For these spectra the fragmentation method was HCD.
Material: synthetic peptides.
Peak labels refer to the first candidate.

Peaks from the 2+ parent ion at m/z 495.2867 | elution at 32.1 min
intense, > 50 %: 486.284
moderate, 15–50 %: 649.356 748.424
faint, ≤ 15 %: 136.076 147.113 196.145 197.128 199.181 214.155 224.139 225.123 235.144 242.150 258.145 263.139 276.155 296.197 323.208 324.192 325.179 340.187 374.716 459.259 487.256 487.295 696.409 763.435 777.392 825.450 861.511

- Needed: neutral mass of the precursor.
  Applying (m/z − 1.00728) × 2 yields 988.559 Da.

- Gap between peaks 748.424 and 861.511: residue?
  Peak-to-peak difference 113.087; matches leucine or isoleucine (L/I), residue mass 113.084.

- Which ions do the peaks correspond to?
  147.113 is y1, 276.155 is y2, 649.356 is y5, 325.179 is y5²⁺, 748.424 is y6, 374.716 is y6²⁺, 861.511 is y7, 242.150 is b2, 258.145 is y2-H2O, 224.139 is b2-H2O, 225.123 is b2-NH3, 323.208 is b3-H2O, 324.192 is b3-NH3, 487.256 is b4-NH3, 696.409 is b6-H2O, 825.450 is b7-H2O, 214.155 is a2, 235.144 is int(VY-CO), 263.139 is int(VY), 340.187 is int(PLE), 136.076 is imm. Y

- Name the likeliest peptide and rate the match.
  QIVYPLEK, near certain, 99%

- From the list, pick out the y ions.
  y1, y2, y5, y6 and y7.

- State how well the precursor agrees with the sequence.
  Since the calculated m/z is 495.2869, the error works out to -0.5 ppm.

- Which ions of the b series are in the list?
  b2.